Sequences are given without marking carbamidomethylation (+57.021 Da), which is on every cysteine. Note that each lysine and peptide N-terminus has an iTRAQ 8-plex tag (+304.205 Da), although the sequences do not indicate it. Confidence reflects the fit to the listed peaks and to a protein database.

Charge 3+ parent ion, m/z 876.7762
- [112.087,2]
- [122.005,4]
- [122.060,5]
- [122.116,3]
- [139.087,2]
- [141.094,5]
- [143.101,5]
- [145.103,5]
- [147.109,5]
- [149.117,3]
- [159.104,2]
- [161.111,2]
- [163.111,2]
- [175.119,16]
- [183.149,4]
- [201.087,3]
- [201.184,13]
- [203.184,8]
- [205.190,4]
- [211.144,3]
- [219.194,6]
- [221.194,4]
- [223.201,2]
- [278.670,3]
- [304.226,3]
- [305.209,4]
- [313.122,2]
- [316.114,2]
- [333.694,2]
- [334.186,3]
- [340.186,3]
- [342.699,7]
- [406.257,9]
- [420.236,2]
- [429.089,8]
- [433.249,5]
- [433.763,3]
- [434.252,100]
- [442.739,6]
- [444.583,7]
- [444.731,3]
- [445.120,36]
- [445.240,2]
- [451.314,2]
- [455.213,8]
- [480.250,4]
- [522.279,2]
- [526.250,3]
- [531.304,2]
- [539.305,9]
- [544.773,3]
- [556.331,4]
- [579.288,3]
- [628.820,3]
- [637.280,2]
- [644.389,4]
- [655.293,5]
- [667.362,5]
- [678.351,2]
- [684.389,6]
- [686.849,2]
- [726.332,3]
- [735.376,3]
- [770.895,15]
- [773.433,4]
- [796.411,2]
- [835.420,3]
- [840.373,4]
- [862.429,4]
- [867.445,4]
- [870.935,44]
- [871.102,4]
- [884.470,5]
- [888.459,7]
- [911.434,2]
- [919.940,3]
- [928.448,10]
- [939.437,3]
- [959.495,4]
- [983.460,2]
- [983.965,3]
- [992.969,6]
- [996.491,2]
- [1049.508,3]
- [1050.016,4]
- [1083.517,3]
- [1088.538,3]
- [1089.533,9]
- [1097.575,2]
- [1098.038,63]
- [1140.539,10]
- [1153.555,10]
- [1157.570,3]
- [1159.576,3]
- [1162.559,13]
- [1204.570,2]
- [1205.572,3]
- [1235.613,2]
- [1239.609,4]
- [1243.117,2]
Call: EPLEDAEANVVGSEAEQPQRR 99%
Precursor error: -1.0 ppm | Backbone bonds with an ion: 15 of 20 | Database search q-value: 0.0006 | Protein: Neurabin-1 (Ppp1r9a, O35867) | Neutral mass: 2627.307 Da | Stretches of unproven order: G12-E14, A15-E16, P18-R20
Fragment ions:
| m/z | ion |
|---|---|
| 175.119 | y1 |
| 556.331 | y4 |
| 278.670 | y4²⁺ |
| 684.389 | y5 |
| 342.699 | y5²⁺ |
| 884.470 | y7 |
| 442.739 | y7²⁺ |
| 1157.570 | y10 |
| 579.288 | y10²⁺ |
| 628.820 | y11²⁺ |
| 678.351 | y12²⁺ |
| 735.376 | y13²⁺ |
| 770.895 | y14²⁺ |
| 835.420 | y15²⁺ |
| 870.935 | y16²⁺ |
| 928.448 | y17²⁺ |
| 992.969 | y18²⁺ |
| 1049.508 | y19²⁺ |
| 1098.038 | y20²⁺ |
| 434.252 | b1 |
| 531.304 | b2 |
| 644.389 | b3 |
| 773.433 | b4 |
| 888.459 | b5 |
| 959.495 | b6 |
| 1088.538 | b7 |
| 1159.576 | b8 |
| 539.305 | y4-NH3 |
| 667.362 | y5-NH3 |
| 334.186 | y5-NH3²⁺ |
| 796.411 | y6-NH3 |
| 867.445 | y7-NH3 |
| 996.491 | y8-NH3 |
| 1083.517 | y9-NH3 |
| 1140.539 | y10-NH3 |
| 1239.609 | y11-NH3 |
| 862.429 | y16-NH3²⁺ |
| 919.940 | y17-NH3²⁺ |
| 983.965 | y18-H2O²⁺ |
| 1089.533 | y20-NH3²⁺ |
| 406.257 | a1 |
| 871.102 | precursor-NH3³⁺ |
| 183.149 | internal-PL-CO |
| 201.087 | internal-AE |
| 211.144 | internal-PL |
| 316.114 | internal-EDA |
| 340.186 | internal-PLE |
| 455.213 | internal-PLED |
| 526.250 | internal-PLEDA |
| 655.293 | internal-PLEDAE |
| 112.087 | imm. R-NH3 |
| 305.209 | intact tag |
| 1050.016 | y19²⁺ M+1 |

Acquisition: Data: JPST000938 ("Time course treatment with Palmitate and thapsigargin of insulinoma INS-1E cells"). Source organism: Rattus rattus. Recorded for this sample: material: INS-1E insulinoma cells; strain: INS-1E. The protease here was trypsin. Fragmentation was carried out by HCD, with LTQ Orbitrap Velos as the instrument.